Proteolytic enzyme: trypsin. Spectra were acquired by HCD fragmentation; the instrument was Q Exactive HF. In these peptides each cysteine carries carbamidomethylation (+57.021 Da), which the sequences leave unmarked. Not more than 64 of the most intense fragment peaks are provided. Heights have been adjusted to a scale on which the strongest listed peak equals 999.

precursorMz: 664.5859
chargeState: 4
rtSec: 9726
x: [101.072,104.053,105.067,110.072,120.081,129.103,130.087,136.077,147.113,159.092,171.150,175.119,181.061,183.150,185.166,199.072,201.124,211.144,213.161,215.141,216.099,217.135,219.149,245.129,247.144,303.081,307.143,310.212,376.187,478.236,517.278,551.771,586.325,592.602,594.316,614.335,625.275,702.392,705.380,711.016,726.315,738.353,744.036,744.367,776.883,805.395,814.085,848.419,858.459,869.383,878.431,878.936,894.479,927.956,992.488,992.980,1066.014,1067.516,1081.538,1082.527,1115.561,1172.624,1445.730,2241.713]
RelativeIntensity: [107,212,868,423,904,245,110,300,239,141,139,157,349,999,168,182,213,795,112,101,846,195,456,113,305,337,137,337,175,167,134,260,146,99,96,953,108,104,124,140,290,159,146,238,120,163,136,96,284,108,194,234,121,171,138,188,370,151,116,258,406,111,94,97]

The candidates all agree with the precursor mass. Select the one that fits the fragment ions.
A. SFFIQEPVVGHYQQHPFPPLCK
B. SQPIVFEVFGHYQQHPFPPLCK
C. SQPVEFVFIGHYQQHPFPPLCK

The answer is B, SQPIVFEVFGHYQQHPFPPLCK. Match counts for b and y ions: 5 for A, 14 for B and 7 for C.

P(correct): 99%
Fragment annotation:
- 101.072: imm Q
- 110.072: imm H
- 120.081: imm F
- 129.103: y1-H2O
- 130.087: y1-NH3
- 136.077: imm Y
- 147.113: y1
- 199.072: b2-NH3
- 216.099: b2
- 307.143: y2
- 310.212: internal PIV
- 376.187: internal VFE
- 517.278: y4
- 586.325: internal PIVFE
- 614.335: y5
- 711.016: y17+++
- 744.036: y18+++
- 744.367: y6-NH3
- 814.085: y20+++
- 858.459: y7
- 878.431: y14++
- 878.936: y14++ M+1
- 927.956: y15++
- 992.488: y16++
- 1066.014: y17++
- 1115.561: y18++